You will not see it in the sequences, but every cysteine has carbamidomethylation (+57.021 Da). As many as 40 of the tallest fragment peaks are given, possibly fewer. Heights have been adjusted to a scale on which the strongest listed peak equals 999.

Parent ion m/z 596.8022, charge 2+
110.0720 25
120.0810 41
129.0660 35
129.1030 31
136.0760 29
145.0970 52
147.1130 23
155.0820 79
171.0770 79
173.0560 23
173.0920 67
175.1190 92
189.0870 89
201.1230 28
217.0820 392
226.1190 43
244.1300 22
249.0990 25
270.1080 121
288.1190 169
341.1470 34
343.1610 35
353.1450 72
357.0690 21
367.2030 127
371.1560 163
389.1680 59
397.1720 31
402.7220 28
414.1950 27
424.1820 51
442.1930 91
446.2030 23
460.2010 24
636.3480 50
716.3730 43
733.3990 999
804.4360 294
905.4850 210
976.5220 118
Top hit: TDATAPSNFIR
P(correct): 0.99
Elemental formula: C51H81N15O18; Calculated monoisotopic mass: 1191.5884 Da; Mass error: +1.2 ppm; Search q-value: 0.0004; Neutral mass: 1191.590 Da; Stretches of unproven order: T1-D2, S7-I10
Fragment ions: 120.0810 = imm. F, 145.0970 = internal-AT-28, 155.0820 = internal-AT-18, 173.0920 = internal-AT, 175.1190 = y1, 189.0870 = a2, 217.0820 = b2, 226.1190 = internal-ATA-18, 244.1300 = internal-ATA, 270.1080 = b3-18, 288.1190 = b3, 367.2030 = y6^2, 371.1560 = b4-18, 389.1680 = b4, 402.7220 = y7^2, 442.1930 = b5-18, 446.2030 = internal-PSNF, 460.2010 = b5, 636.3480 = y5, 716.3730 = y6-17, 733.3990 = y6, 804.4360 = y7, 905.4850 = y8, 976.5220 = y9

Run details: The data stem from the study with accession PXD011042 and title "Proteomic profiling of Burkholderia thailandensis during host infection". Organisms in this study: Homo sapiens and Burkholderia thailandensis. The digest was prepared with trypsin. What were the spectra measured on? Q Exactive.